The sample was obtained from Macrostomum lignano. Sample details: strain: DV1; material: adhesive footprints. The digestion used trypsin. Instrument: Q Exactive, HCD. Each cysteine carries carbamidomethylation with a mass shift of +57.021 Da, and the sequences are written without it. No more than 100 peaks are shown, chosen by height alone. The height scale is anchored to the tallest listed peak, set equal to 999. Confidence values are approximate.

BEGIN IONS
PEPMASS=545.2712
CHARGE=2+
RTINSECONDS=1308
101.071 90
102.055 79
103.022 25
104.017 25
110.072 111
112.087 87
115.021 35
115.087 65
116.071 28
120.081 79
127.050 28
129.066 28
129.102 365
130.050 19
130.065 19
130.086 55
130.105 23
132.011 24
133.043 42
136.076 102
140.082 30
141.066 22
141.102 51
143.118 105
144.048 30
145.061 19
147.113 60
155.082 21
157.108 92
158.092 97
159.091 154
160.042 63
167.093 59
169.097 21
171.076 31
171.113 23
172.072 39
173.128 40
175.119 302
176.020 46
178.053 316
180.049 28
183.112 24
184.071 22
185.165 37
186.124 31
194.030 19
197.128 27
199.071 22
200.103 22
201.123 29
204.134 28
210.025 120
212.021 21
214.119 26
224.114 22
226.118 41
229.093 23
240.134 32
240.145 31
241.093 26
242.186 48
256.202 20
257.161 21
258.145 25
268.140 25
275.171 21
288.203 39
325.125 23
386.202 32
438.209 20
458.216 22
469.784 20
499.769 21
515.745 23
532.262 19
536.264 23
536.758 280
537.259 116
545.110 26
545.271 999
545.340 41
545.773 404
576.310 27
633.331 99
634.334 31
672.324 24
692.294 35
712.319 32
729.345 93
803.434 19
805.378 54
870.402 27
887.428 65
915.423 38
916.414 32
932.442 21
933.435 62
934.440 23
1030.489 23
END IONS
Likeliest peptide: RQICGGGWR (0.99)
Modifications: only the fixed ones
Formula: C45H72N18O12S
Monoisotopic mass: 1088.5298 Da
Matched intensity: 50%
Cleavages seen: 7 of 8
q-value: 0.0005
Matched peaks: 175.119 y1 +R, 532.262 y5, 692.294 y6 +C, 805.378 y7 +I, 933.435 y8 +Q, 672.324 b6, 729.345 b7 +G, 915.423 b8 +W, 458.216 b8²⁺, 157.108 y1-H2O, 158.092 y1-NH3, 916.414 y8-NH3, 268.140 b2-NH3, 712.319 b7-NH3, 887.428 a8, 536.264 parent-H2O²⁺, 536.758 parent-NH3²⁺, 545.271 parent²⁺, 172.072 internal-GGG, 101.071 immonium Q, 112.087 immonium R-NH3, 133.043 immonium C(cam), 159.091 immonium W, 537.259 parent-NH3²⁺ isotope, 545.773 parent²⁺ isotope, 934.440 y8 isotope